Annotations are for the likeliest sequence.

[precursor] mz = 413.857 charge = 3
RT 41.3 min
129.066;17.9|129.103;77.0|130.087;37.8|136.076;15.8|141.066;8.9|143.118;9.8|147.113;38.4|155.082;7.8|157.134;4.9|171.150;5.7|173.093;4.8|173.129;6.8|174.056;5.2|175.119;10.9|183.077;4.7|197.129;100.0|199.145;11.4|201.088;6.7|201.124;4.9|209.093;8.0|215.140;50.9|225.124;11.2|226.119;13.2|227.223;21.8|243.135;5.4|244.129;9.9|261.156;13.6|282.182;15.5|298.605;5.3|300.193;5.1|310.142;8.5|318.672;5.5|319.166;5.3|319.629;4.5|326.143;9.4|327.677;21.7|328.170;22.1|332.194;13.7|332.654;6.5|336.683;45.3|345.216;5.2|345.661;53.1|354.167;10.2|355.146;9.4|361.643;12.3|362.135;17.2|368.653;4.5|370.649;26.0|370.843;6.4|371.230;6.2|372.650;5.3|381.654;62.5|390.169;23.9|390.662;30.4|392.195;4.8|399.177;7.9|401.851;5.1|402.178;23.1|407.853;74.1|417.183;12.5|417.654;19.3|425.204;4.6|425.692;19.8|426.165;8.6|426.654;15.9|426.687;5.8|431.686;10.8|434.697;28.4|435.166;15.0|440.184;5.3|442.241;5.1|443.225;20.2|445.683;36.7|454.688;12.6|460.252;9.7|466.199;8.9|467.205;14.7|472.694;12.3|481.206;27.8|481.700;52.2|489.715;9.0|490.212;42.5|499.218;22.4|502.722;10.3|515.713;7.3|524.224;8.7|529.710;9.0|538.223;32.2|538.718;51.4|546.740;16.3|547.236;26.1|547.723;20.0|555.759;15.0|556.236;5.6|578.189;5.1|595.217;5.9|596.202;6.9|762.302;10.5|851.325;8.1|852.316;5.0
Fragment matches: y1 +K 147.113, y2 +N 261.156, y3 +A 332.194, y4 +Q 460.252, y7(2+) +AID[+37.9469] 399.177, y8(2+) +A 434.697, y9(2+) +E 499.218, y10(2+) +L 555.759, y10(3+) 370.843, b2 +EL 243.135, y1-H2O 129.103, y1-NH3 130.087, y2-NH3 244.129, y4-H2O 442.241, y4-NH3 443.225, y5-H2O 595.217, y5-NH3 596.202, y5-NH3(2+) 298.605, y6-NH3(2+) 355.146, y7-H2O(2+) 390.169, y7-NH3(2+) 390.662, y8-H2O(2+) 425.692, y9-H2O(2+) 490.212, b2-H2O 225.124, b3-H2O 354.167, b4-H2O 425.204, b7-H2O 762.302, a2 215.140, precursor-H2O(3+) 407.853
Ranked matches:
#1 ELEAAIDQANK + a calcium ion in place of two protons (+37.947 Da) (site open) (probable)

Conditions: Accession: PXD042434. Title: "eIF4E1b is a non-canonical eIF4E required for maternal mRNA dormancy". Derived from Danio rerio. The sample was digested using trypsin. Dissociation method: HCD.